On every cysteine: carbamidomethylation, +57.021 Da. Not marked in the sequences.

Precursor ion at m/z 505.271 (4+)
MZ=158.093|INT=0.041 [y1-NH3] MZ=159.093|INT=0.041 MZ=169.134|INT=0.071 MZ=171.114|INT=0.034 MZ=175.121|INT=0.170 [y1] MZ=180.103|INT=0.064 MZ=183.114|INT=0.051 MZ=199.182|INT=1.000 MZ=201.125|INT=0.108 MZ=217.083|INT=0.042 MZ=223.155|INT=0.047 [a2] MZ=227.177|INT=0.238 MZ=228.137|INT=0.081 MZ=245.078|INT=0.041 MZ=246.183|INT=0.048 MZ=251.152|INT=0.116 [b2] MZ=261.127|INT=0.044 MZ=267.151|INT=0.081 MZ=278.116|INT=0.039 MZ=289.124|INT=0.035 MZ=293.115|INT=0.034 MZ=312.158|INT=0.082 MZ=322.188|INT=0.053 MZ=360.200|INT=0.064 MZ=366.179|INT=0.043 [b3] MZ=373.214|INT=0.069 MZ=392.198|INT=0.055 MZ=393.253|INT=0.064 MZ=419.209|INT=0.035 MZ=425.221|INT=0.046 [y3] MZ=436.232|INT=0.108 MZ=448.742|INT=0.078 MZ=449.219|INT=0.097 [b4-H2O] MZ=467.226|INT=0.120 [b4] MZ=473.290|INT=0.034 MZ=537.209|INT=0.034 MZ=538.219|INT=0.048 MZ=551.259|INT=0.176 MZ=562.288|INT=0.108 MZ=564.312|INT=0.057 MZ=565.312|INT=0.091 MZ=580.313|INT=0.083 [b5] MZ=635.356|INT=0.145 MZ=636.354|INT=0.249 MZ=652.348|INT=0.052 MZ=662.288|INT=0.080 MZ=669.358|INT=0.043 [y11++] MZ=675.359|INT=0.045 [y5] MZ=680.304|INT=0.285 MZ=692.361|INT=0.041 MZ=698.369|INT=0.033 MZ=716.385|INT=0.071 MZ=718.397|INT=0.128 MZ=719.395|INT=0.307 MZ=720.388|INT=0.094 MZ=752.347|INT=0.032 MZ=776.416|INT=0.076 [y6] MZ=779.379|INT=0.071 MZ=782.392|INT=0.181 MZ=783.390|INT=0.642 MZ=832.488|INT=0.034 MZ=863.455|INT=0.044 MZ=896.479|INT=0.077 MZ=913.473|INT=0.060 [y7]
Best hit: HLDTITPVDLHTLHYSR (confident)
Elemental formula: C90H140N26O27 | Share of listed intensity explained: 15% | Cleavages seen: 10 of 16 | Observed mass: 2017.055 Da | Stretches of unproven order: H1-L2, P7-L10, L13-H14, Y15-S16

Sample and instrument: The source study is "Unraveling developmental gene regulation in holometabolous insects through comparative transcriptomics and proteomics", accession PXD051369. Source species: Bombyx mori. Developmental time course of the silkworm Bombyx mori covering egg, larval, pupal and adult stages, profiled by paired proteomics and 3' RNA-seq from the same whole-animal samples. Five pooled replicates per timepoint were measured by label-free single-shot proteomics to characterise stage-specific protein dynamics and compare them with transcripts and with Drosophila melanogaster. Sample conditions: material: whole animal; time: egg, freshly laid (white); stage: egg. Digestion protease: trypsin. Acquired on Orbitrap Exploris 480 with HCD.